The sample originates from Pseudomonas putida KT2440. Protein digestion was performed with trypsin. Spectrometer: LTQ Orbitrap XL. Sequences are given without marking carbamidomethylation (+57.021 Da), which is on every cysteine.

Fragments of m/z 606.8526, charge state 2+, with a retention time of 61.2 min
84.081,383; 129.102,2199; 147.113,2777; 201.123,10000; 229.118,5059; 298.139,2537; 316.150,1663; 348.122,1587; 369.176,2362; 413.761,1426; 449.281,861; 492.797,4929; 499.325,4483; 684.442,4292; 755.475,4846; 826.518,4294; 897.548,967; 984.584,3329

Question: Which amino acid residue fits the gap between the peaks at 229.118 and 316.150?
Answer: The match is serine (S): gap 87.032, residue mass 87.032.

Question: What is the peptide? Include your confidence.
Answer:
  DLSAAAGKPVGVK | confident, 99%

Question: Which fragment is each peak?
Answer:
84.08,K-NH3 immonium
129.10,y1-H2O+
147.11,y1+
201.12,a2+
229.12,b2+
298.14,b3-H2O+
316.15,b3+
369.18,b4-H2O+
413.76,y9++
449.28,y10++
492.80,y11++
499.33,y5+
684.44,y7+
755.48,y8+
826.52,y9+
897.55,y10+
984.58,y11+

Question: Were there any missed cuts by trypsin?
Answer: No missed sites.